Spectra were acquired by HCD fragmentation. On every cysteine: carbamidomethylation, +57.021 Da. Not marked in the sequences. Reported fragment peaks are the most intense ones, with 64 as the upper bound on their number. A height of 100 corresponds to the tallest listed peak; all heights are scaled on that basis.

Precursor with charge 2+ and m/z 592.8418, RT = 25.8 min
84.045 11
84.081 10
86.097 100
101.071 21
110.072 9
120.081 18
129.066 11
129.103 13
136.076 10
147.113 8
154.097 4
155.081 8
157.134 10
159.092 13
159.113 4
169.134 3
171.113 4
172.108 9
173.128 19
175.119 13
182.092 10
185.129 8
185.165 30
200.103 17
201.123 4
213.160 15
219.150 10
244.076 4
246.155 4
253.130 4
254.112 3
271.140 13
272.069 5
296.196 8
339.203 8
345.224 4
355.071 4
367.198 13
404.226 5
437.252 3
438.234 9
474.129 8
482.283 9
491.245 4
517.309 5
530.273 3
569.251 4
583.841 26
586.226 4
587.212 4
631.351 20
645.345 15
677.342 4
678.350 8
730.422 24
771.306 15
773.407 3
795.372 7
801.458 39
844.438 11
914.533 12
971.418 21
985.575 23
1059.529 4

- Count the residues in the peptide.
  It contains 12 residues.

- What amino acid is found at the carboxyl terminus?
  Arginine [R].

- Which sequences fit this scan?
  QAALAVNISAAR (very high)

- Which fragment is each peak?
  84.045 Imm-Q-NH3, 86.097 Imm-L/I, 101.071 a1, 157.134 internal AL-CO, 171.113 internal AV, 172.108 a2, 173.128 internal IS-CO, 175.119 y1, 182.092 b2-H2O, 185.129 internal AL, 200.103 b2, 201.123 internal IS, 246.155 y2, 253.130 b3-H2O, 254.112 b3-NH3, 271.140 b3, 367.198 b4-NH3, 404.226 y4, 437.252 b5-H2O, 438.234 b5-NH3, 517.309 y5, 583.841 parent-H2O(2+), 631.351 y6, 730.422 y7, 801.458 y8, 985.575 y10

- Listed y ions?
  y1, y2, y4, y5, y6, y7, y8 and y10.

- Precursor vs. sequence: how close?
  m/z (calc) = 592.8409; error = +1.5 ppm.

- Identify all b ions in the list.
  b2 and b3.